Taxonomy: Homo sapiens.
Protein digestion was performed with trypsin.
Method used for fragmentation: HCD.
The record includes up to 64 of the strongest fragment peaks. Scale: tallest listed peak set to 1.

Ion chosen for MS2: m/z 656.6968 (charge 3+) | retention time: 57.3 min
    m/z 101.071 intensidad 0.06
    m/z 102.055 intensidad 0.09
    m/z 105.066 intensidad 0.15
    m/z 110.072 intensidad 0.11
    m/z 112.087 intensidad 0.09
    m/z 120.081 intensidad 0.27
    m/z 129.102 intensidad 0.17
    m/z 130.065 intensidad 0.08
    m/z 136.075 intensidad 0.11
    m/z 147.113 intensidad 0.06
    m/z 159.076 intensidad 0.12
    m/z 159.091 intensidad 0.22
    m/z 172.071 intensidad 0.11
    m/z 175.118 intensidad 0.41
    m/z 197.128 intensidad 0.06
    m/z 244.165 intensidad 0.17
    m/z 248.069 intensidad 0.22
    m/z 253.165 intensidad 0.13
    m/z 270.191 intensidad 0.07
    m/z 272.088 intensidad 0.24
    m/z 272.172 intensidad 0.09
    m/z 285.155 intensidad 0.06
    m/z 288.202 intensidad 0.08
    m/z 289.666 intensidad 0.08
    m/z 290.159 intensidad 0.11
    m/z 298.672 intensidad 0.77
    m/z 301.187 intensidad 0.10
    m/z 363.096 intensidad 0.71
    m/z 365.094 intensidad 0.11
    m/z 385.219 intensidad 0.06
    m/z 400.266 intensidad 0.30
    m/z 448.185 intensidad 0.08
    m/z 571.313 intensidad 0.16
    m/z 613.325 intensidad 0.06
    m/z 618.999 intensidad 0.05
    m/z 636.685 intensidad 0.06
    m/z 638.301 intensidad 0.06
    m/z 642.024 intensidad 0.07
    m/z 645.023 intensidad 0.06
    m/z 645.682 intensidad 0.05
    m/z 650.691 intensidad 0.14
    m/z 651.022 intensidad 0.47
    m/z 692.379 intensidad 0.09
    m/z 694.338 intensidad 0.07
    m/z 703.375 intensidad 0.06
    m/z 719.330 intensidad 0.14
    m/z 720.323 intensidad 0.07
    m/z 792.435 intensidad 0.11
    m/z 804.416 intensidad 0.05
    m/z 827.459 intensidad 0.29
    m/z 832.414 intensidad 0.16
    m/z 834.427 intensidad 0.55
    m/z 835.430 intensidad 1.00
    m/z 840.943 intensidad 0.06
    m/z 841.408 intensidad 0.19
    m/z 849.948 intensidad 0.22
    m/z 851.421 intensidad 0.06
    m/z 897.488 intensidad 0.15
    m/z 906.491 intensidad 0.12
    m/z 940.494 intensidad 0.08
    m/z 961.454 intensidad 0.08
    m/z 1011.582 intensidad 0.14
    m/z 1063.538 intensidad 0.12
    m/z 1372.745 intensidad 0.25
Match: LRDTVLELAVFDQHRR
Confidence in the match: fairly high
Calculated monoisotopic mass: 1967.0701 Da; Explained intensity: 43%; From protein: Nuclear pore membrane glycoprotein 210-like (NUP210L, Q5VU65); Protein positions: 793-808; Order taken from the database: T4-V5, L6-E7, L8-A9, V10-D12, Q13-R15
Annotated peaks:
- y4++, 298.672
- precursor-NH3+++, 651.022
- y1, 175.118
- b7, 827.459
- F immonium, 120.081
- b12, 1372.745
- y14++, 849.948
- y6-NH3, 841.408
- y9++, 571.313
- b15++, 897.488
- b9, 1011.582
- precursor-H2O+++, 650.691
- b2-NH3, 253.165
- y4-NH3++, 290.159
- y13++, 792.435
- H immonium, 110.072
- E immonium, 102.055
- R-NH3 immonium, 112.087
- y11++, 692.379
- b2, 270.191
- y5-NH3, 694.338
- y14-H2O++, 840.943
- b3, 385.219
- Q immonium, 101.071
- y15+++, 618.999